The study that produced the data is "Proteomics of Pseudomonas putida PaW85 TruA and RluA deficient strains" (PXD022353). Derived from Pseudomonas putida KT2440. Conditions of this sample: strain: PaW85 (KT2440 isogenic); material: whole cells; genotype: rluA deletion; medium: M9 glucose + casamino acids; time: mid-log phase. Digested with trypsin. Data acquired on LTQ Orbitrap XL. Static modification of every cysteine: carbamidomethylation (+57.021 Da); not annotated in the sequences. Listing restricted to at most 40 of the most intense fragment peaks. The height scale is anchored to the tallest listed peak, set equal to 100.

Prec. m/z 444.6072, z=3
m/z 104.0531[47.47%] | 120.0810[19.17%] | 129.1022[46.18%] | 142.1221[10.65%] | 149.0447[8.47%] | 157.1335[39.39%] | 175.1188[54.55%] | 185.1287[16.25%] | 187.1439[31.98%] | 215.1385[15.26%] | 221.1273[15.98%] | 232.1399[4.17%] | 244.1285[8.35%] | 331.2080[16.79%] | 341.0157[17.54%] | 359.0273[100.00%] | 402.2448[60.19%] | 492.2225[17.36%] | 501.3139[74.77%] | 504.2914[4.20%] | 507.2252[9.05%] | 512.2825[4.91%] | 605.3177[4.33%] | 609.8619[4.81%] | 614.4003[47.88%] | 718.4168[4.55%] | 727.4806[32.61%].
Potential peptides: {"ITFDKLIVAVGR": "high, 99%"}
Mods: none; Molecular formula: C62H106N16O16; Bond coverage: 9 of 11; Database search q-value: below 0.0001
Fragment matches: 175.12 -> y_1 +R | 232.14 -> y_2 +G | 331.21 -> y_3 +V | 402.24 -> y_4 +A | 501.31 -> y_5 +V | 614.40 -> y_6 +I | 727.48 -> y_7 +L | 609.86 -> y_11++ | 215.14 -> b_2 +IT | 718.42 -> b_6 | 187.14 -> a_2 | 244.13 -> int(DK) | 120.08 -> F immonium